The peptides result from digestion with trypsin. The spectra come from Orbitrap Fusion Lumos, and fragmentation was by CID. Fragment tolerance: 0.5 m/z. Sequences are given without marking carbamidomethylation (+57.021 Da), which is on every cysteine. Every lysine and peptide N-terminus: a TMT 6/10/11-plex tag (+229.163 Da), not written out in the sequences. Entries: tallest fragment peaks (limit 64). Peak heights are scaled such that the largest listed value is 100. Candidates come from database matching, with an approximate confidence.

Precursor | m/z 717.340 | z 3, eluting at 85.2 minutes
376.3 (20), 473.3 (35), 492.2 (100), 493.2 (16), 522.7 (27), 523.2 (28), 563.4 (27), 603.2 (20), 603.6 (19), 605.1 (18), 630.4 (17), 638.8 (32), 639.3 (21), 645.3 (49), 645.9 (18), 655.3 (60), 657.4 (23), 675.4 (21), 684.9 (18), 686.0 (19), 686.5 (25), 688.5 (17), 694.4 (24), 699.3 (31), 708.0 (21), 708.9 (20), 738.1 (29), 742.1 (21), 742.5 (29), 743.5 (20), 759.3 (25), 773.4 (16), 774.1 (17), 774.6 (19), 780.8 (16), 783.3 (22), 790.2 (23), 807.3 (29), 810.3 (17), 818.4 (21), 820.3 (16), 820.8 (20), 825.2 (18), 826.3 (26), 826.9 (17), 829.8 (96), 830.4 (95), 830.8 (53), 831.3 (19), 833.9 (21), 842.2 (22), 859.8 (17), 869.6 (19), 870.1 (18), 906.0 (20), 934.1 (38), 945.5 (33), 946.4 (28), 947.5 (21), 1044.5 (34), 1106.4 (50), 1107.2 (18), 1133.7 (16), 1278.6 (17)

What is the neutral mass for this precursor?
First m/z − 1.00728, then × 3: 2148.998 Da.

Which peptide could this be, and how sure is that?
IQCGAWVCYQYPGYR
Conf.: 0.99
Other contenders: none

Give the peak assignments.
y4 492.2
y5 655.3
y6 783.3
y8 1106.4
b4 688.5
b5 759.3
b6 945.5
b7 1044.5
b7^2 523.2
b11^2 829.8
b9-H2O^2 675.4
b11-H2O^2 820.8
b6^2 or y7^2 473.3
y4+i 493.2

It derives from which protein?
Beta-crystallin A3 (CRYBA1, P11843, Bos taurus), residues 163 to 177.

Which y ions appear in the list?
y4, y5, y6 and y8.

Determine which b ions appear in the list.
b4, b5, b6, b7 and b11.

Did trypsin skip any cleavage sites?
Count: 0.